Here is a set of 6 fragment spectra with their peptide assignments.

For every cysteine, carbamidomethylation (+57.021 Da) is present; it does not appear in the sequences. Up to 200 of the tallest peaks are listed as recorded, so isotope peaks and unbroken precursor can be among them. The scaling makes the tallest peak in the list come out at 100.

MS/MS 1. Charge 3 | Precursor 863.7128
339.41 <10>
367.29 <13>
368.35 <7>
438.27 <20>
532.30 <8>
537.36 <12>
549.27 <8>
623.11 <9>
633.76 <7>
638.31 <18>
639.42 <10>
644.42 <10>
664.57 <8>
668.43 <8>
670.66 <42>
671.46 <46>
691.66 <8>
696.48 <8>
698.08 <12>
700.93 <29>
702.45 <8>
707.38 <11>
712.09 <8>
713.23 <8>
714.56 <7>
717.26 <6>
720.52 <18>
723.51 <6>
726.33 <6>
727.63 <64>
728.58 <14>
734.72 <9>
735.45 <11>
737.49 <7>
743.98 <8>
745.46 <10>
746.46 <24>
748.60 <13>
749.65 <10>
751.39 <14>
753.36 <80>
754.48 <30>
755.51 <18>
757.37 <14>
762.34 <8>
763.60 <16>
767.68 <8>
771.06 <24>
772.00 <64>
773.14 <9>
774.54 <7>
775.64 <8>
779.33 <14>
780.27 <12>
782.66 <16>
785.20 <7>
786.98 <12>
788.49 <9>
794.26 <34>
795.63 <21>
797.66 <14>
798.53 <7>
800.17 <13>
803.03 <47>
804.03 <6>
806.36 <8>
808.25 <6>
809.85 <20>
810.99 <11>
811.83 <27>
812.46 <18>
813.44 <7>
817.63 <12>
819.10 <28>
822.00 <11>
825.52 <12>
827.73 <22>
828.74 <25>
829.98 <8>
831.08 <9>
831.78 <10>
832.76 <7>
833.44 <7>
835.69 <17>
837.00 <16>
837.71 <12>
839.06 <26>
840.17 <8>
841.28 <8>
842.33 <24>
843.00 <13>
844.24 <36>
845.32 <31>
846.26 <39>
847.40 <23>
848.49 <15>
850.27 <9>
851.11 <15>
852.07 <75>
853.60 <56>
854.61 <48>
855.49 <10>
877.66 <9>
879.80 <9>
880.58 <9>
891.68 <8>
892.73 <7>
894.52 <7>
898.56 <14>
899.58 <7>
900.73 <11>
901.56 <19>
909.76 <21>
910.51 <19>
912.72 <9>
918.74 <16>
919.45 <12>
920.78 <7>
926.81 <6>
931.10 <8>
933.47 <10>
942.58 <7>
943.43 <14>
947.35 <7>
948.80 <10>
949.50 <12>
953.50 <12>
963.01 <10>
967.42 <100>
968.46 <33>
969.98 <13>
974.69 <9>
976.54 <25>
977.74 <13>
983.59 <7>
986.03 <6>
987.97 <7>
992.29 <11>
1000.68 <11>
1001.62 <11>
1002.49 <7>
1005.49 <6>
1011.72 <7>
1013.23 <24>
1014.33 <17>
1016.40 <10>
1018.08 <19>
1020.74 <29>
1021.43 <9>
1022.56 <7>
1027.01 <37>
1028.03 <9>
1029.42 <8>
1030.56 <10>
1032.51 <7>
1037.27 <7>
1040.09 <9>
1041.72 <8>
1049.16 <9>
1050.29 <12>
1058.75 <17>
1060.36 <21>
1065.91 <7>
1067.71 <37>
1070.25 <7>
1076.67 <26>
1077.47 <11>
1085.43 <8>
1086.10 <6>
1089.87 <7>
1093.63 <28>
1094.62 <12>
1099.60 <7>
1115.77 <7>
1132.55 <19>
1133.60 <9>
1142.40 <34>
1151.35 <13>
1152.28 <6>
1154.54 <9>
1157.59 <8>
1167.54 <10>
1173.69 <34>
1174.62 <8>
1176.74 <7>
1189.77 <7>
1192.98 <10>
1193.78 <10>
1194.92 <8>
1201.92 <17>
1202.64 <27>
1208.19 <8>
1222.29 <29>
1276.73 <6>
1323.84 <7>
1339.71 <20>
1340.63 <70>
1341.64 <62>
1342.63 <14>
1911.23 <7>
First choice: SVTNFSSAHDTDCSLTIDTVMCK (almost certain)
Fragment annotation:
967.42 y(8)
753.36 y(6)
772.00 y(13)++
853.60 b(16)-H2O++
803.03 b(15)-H2O++
1067.71 b(20)-H2O++
1027.01 b(19)++
794.26 b(8)
1142.40 b(21)++
968.46 y(8) isotope
754.48 y(6) isotope
1222.29 b(22)++
811.83 b(15)++
1076.67 b(20)++
976.54 b(18)++
438.27 y(3)
638.31 y(5)
1201.92 y(21)++
898.56 y(15)++
537.36 y(4)
1167.54 y(10)
639.42 y(5) isotope
664.57 y(11)++
549.27 b(5)
1029.42 b(10)-NH3

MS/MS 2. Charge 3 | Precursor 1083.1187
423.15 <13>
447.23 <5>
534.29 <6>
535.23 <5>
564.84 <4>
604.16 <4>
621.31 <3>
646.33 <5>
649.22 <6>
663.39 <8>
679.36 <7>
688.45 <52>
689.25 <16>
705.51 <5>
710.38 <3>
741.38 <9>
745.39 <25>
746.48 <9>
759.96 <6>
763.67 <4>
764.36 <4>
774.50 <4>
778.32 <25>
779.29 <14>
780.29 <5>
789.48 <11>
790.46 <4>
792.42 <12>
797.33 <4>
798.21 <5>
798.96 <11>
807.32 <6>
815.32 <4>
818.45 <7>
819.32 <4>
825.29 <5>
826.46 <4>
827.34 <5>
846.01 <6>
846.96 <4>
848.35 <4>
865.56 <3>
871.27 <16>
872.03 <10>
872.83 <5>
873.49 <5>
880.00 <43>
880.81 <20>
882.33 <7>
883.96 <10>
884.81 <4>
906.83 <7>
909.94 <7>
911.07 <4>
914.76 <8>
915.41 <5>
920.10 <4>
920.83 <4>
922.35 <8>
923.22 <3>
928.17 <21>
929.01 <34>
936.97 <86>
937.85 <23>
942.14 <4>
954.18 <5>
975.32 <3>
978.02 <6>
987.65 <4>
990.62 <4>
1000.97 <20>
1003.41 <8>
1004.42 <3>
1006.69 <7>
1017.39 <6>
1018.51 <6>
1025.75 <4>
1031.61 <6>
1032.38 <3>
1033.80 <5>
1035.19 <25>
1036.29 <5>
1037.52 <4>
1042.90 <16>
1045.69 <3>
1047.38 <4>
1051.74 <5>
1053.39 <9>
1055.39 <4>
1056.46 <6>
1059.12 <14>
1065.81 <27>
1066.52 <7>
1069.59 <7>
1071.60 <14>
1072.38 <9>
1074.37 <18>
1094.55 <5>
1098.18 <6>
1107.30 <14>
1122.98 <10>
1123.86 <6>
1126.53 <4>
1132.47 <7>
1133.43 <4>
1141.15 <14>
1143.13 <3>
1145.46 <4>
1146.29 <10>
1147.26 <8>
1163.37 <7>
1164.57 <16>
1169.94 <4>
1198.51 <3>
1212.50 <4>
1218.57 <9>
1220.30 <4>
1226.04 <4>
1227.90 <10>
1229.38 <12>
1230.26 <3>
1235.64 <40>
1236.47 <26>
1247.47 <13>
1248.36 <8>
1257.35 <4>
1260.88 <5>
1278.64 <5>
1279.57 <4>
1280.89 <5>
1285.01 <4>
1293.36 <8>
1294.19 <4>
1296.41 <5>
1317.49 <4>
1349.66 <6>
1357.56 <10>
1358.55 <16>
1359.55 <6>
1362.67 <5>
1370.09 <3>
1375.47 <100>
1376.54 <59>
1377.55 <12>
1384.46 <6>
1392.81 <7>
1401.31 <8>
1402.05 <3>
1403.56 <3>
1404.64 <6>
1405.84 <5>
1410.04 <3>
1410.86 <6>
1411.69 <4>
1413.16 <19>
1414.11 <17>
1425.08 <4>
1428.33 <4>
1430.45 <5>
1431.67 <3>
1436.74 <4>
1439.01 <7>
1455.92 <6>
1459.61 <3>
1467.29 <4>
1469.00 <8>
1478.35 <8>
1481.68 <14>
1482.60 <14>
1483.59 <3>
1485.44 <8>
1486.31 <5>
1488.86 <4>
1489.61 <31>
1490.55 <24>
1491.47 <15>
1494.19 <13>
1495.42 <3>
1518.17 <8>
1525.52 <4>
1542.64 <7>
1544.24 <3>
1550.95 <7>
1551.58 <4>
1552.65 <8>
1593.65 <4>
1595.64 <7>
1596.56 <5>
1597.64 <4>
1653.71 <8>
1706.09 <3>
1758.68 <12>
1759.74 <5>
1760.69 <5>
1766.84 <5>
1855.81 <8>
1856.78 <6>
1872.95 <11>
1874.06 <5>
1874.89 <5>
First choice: GHVEPEEPQEDYANYNPDQNEEESSVNK (almost certain)
Fragment annotation:
1375.47 y(12)
936.97 b(16)++
1376.54 y(12) isotope
688.45 y(12)++
880.00 b(15)++
1235.64 y(21)++
1489.61 y(13)
1035.19 y(9)
745.39 y(13)++
778.32 b(7)
1490.55 y(13) isotope
1000.97 y(17)++
1413.16 y(24)++
1358.55 y(12)-NH3
1042.90 b(18)++
779.29 b(7) isotope
1107.30 b(19)++
1482.60 b(13) isotope
1481.68 b(13)
423.15 b(4)
1247.47 b(11)
1494.19 b(26)++
1229.38 b(11)-H2O
1758.68 b(15)
792.42 y(7)
789.48 b(14)-H2O++
883.96 y(15)++
1357.56 b(23)++ or y(12)-H2O
1122.98 y(19)++
741.38 b(13)++
1293.36 b(22)++
1401.31 b(24)++
663.39 y(6)
1003.41 b(9)
1248.36 b(11) isotope
1163.37 y(10)
1132.47 b(10)
534.29 y(5)
1359.55 y(12)-NH3 isotope
649.22 b(6)
1036.29 y(9) isotope
447.23 y(4)
1759.74 b(15) isotope
1133.43 b(10) isotope
1004.42 b(9) isotope
1230.26 b(11)-H2O isotope

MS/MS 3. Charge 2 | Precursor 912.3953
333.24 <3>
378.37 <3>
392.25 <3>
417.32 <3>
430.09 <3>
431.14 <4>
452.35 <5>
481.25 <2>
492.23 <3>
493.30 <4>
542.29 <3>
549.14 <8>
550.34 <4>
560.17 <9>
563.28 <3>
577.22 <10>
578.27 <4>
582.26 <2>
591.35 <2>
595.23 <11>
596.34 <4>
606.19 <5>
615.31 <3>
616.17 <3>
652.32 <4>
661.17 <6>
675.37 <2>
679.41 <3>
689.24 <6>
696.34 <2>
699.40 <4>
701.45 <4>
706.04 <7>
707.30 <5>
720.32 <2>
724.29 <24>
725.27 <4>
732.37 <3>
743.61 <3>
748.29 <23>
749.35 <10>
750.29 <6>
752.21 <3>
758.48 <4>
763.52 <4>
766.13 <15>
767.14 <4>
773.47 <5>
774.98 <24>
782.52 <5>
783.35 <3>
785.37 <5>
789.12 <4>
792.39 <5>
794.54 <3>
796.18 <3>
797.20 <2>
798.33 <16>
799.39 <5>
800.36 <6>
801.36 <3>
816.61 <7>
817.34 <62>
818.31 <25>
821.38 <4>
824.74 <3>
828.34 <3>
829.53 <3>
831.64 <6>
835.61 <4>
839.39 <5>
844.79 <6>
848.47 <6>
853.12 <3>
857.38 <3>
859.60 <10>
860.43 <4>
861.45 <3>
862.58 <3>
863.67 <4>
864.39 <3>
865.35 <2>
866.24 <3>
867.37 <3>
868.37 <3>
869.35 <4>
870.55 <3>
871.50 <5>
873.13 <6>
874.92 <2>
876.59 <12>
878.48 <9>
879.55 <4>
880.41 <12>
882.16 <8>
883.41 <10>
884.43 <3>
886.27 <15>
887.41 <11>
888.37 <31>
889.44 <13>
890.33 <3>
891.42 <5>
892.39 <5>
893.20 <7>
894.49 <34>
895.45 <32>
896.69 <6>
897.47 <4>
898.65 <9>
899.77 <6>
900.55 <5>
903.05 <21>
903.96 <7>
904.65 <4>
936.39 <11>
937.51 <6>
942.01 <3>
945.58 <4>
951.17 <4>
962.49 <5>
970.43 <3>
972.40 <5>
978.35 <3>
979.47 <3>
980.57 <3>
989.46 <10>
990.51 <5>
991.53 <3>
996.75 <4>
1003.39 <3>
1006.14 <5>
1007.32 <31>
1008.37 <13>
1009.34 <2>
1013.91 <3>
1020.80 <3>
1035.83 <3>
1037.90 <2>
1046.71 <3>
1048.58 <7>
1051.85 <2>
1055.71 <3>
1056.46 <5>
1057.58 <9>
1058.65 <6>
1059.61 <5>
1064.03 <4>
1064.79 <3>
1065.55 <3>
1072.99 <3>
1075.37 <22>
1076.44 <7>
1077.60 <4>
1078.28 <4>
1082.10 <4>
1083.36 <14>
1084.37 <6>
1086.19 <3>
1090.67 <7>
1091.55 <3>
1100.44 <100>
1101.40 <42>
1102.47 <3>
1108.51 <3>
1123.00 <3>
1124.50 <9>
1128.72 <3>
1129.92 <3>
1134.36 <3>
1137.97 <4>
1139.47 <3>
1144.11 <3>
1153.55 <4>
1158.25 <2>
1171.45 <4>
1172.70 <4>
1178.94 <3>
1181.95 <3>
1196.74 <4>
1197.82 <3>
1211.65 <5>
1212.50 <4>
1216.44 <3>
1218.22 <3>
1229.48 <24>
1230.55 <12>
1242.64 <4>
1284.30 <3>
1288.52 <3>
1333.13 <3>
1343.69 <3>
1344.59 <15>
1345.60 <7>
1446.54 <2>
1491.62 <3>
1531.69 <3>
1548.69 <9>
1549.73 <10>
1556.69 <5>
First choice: FQGFDEPDAPNNNGSSK (almost certain)
Fragment annotation:
1100.44 y(11)
817.34 y(8)
1101.40 y(11) isotope
1007.32 b(9)
888.37 y(9)
818.31 y(8) isotope
1229.48 y(12)
724.29 b(6)
774.98 y(15)++
1344.59 y(13)
1083.36 y(11)-NH3
889.44 y(9) isotope
1008.37 b(9) isotope
1230.55 y(12) isotope
936.39 b(8)
595.23 b(5)
1549.73 y(15) isotope
989.46 b(9)-H2O
577.22 b(5)-H2O
1548.69 y(15)
1345.60 y(13) isotope
1084.37 y(11)-NH3 isotope
937.51 b(8) isotope
990.51 b(9)-H2O isotope
707.30 b(6)-NH3
725.27 b(6) isotope
821.38 b(7)
596.34 b(5) isotope
492.23 y(5)
1003.39 y(10)
1491.62 y(14)
720.32 y(7)
1446.54 b(13)

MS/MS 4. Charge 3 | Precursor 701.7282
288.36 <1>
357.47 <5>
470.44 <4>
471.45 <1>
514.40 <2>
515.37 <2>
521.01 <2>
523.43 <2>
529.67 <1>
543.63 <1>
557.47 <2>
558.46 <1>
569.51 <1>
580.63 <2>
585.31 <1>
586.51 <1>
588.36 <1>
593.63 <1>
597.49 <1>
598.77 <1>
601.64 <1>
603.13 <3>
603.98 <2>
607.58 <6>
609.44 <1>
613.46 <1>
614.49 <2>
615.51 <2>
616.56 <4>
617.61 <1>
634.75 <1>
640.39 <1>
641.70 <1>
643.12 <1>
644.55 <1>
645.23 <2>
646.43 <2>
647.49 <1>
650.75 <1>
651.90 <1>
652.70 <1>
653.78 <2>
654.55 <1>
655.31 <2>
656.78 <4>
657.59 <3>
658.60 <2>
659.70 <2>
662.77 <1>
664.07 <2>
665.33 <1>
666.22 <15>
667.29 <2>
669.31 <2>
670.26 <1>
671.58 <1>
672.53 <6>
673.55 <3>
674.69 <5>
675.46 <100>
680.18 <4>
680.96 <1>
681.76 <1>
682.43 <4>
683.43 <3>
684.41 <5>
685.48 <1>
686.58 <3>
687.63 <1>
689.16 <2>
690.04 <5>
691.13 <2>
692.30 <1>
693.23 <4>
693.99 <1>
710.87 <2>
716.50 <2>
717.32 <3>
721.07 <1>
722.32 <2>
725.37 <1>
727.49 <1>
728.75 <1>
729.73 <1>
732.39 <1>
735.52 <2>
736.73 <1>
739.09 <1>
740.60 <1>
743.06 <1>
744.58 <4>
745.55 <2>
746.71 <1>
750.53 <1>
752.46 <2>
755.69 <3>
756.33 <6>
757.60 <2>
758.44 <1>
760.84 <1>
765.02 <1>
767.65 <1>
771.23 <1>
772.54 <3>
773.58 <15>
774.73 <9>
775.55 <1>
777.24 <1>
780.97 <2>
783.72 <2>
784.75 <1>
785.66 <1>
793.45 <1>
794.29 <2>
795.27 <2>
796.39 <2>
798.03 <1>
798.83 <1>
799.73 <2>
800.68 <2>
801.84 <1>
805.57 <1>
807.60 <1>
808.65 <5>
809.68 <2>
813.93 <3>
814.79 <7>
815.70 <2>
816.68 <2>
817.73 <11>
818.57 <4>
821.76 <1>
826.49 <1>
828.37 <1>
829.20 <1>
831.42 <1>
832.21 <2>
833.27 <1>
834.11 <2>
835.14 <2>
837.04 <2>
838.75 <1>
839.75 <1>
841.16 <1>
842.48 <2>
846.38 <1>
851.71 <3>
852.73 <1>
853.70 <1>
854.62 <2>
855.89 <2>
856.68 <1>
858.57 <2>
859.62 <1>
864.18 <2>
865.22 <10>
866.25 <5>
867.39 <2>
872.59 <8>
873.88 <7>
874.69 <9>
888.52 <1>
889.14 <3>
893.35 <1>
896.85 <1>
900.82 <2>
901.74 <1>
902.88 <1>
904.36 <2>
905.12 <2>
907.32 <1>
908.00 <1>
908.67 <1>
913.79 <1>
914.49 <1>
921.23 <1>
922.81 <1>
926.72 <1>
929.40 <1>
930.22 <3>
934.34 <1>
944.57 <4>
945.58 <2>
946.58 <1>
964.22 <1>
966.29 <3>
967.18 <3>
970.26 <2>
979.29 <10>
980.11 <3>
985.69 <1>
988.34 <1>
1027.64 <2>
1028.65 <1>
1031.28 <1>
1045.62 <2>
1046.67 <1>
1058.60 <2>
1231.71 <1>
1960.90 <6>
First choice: ELDKVVFITWVTDSLPIK (almost certain)
Fragment annotation:
666.22 b(11)++
773.58 y(7)
817.73 b(14)++
865.22 b(15)-H2O++ or y(15)-NH3++
979.29 b(17)++
774.73 y(7) isotope
872.59 y(8)
672.53 y(6)
808.65 b(14)-H2O++
684.41 b(6)
357.47 y(3)
616.56 b(10)++
470.44 y(4)
944.57 b(8)
673.55 y(6) isotope
580.63 y(10)++
716.50 b(12)++
514.40 b(9)-H2O++
945.58 b(8) isotope
471.45 y(4) isotope
685.48 b(6) isotope

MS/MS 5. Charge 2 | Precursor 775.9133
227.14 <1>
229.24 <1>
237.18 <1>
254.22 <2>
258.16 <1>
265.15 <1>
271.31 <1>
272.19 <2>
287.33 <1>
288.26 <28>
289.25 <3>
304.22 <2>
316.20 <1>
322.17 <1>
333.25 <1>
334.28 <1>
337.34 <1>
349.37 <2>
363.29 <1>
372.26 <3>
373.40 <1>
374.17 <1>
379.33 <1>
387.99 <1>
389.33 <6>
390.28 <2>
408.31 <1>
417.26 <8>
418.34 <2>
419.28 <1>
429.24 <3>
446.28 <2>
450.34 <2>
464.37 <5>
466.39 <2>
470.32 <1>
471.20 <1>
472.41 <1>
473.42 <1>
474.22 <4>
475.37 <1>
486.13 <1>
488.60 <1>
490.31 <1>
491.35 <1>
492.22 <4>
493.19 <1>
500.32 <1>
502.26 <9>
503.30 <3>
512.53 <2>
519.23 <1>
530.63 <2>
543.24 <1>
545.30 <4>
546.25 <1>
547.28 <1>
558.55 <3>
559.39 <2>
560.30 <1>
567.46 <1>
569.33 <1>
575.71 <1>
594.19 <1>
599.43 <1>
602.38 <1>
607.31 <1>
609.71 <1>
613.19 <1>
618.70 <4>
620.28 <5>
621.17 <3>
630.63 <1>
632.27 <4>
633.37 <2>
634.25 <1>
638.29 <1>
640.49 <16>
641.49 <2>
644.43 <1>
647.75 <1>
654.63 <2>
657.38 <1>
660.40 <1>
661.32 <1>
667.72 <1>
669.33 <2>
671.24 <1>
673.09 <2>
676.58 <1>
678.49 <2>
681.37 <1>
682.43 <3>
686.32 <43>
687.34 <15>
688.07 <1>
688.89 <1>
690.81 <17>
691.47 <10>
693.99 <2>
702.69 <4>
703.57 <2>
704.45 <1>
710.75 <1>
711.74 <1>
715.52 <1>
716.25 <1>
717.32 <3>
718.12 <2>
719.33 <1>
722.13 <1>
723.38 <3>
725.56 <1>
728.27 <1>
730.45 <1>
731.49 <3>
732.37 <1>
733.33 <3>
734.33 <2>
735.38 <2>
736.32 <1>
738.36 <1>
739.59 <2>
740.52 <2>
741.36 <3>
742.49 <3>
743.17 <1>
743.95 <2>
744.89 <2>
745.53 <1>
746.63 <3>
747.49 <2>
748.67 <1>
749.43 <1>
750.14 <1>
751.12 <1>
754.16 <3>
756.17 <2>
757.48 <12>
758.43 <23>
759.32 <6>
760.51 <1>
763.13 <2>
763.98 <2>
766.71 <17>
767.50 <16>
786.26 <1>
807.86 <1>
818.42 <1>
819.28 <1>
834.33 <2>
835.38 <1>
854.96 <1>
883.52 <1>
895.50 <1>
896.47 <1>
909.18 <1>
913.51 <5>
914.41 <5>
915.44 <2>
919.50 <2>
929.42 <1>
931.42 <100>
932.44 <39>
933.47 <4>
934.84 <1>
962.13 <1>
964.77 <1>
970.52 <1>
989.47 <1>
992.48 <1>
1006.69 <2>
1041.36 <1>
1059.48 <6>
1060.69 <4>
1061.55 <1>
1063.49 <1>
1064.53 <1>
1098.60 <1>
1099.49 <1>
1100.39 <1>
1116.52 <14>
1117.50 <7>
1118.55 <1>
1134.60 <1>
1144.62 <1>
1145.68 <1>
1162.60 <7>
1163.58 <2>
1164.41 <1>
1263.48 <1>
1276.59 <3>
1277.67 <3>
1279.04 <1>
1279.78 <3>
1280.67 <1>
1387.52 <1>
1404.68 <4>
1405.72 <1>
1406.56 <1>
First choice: GITYGKPTTSGVNQK (almost certain)
Fragment annotation:
931.42 y(9)
932.44 y(9) isotope
690.81 y(13)++
766.71 p-H2O++
640.49 y(12)++
1116.52 y(11)
417.26 b(4)-H2O
1117.50 y(11) isotope
1162.60 b(12)
1059.48 y(10)
620.28 b(6)
913.51 y(9)-H2O
474.22 b(5)-H2O
492.22 b(5)
632.27 y(6)
545.30 y(5)
1404.68 b(14)
717.32 b(7)
1276.59 b(13)
1277.67 b(13) isotope
733.33 y(7)
919.50 b(9)
272.19 b(3)
1163.58 b(12) isotope
633.37 y(6) isotope
718.12 b(7) isotope
418.34 b(4)-H2O isotope
493.19 b(5) isotope
1405.72 b(14) isotope
475.37 b(5)-H2O isotope
546.25 y(5) isotope

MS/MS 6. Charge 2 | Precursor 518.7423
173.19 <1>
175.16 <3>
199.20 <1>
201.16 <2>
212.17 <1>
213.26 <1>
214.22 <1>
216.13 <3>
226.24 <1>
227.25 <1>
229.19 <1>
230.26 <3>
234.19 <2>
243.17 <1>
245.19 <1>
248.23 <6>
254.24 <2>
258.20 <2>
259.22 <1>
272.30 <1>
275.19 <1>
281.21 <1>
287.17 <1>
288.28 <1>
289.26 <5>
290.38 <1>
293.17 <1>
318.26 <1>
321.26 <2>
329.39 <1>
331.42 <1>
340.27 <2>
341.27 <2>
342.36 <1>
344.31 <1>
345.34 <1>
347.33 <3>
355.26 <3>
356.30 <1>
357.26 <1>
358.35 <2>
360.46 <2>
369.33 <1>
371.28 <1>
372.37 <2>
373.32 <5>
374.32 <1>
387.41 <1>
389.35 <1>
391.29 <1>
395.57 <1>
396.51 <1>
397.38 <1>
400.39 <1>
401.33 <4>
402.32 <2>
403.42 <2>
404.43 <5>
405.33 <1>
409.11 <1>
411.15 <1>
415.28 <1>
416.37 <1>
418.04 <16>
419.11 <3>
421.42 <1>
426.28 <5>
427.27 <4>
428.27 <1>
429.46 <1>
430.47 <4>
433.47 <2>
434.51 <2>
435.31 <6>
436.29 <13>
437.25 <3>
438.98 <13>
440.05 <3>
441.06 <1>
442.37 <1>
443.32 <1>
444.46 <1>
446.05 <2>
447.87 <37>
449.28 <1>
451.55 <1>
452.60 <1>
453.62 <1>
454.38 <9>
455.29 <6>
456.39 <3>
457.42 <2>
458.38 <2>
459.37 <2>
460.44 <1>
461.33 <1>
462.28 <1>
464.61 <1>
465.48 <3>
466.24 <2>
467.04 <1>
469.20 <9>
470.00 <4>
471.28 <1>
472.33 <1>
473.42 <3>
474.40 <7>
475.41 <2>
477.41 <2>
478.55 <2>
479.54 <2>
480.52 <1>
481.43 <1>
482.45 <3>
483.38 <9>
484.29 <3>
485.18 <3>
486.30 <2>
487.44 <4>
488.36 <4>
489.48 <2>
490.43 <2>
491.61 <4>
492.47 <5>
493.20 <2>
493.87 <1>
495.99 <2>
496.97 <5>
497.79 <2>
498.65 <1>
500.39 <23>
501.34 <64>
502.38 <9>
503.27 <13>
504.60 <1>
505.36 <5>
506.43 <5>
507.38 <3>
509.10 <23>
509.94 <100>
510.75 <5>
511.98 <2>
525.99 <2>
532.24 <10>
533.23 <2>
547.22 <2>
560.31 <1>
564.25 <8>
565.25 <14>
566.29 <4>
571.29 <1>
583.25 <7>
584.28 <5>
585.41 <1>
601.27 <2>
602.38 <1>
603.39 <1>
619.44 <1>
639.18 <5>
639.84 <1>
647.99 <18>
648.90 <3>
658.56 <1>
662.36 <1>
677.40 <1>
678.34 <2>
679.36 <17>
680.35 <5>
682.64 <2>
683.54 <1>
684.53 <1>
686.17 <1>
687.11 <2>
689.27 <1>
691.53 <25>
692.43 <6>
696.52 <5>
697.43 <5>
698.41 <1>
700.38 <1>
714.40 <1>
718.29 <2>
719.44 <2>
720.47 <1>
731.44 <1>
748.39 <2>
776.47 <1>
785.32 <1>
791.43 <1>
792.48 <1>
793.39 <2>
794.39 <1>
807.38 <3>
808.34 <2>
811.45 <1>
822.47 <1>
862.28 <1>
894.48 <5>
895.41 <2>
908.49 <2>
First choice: AASQFNENR (highly likely)
Fragment annotation:
509.94 p-H2O++
447.87 y(7)++
679.36 y(5)
418.04 y(3)
438.98 y(7)-H2O++
532.24 y(4)
483.38 y(8)++
680.35 y(5) isotope
289.26 y(2)
505.36 b(5)
894.48 y(7)
807.38 y(6)
175.16 y(1)
419.11 y(3) isotope
533.23 y(4) isotope
895.41 y(7) isotope
808.34 y(6) isotope

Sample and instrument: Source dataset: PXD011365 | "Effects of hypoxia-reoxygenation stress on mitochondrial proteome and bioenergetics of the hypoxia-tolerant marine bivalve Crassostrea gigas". The biological material was derived from Magallana gigas. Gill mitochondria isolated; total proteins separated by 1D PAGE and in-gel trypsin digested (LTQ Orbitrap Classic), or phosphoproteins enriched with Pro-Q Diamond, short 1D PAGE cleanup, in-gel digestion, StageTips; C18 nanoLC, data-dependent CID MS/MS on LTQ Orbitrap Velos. Protein cleavage by trypsin. Fragment m/z values are accurate only to about 0.5.